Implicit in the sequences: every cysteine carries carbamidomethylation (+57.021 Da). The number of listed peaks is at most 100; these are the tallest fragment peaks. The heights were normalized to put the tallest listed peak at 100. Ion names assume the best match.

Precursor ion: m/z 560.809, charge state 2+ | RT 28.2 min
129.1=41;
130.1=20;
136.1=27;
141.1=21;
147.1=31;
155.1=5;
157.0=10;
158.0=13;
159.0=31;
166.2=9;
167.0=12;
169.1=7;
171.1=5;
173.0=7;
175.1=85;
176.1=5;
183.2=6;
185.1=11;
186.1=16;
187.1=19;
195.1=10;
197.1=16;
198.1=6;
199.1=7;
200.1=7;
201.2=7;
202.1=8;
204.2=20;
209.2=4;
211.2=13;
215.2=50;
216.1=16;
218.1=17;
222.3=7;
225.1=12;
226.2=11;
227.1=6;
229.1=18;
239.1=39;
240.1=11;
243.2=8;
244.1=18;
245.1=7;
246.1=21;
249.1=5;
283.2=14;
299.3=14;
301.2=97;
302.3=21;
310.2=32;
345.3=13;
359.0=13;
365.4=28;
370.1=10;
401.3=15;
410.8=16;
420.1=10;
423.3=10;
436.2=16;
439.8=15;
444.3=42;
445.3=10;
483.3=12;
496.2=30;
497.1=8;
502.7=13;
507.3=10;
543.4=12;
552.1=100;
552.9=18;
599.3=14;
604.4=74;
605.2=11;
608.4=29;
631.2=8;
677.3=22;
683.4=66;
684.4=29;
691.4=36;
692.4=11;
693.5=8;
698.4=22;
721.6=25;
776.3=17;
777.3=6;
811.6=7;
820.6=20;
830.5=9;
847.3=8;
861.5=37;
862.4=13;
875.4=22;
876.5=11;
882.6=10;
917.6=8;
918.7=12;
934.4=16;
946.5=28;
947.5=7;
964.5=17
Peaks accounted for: 175.1 [y1 +R], 246.1 [y2 +A], 345.3 [y3 +V], 444.3 [y4 +V], 439.8 [y7(2+) +YRD], 496.2 [y8(2+) +I], 243.2 [b2 +EI], 677.3 [b5 +YRD], 776.3 [b6 +V], 875.4 [b7 +V], 946.5 [b8 +A], 229.1 [y2-17], 698.4 [y6-17], 225.1 [b2-18], 215.2 [a2], 552.1 [parent-18(2+)], 136.1 [imm(Y)], 445.3 [y4 isotope], 777.3 [b6 isotope], 876.5 [b7 isotope], 947.5 [b8 isotope]
Potential peptides:
1) EIYRDVVAR 99%
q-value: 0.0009
Organism: Mycolicibacterium smegmatis

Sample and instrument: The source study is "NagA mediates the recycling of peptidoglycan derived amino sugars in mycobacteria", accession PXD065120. The sample was taken from Mycolicibacterium smegmatis. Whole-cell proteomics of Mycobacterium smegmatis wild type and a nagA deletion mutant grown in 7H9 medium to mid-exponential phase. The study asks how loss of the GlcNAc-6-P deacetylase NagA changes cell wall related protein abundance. Experimental condition: material: whole cells; medium: Middlebrook 7H9; time: mid-exponential phase (OD600 0.8); genotype: nagA deletion mutant. Protease for the digest: trypsin. The instrument was Orbitrap Fusion. Fragments were measured at unit resolution, so match them within 0.5 m/z.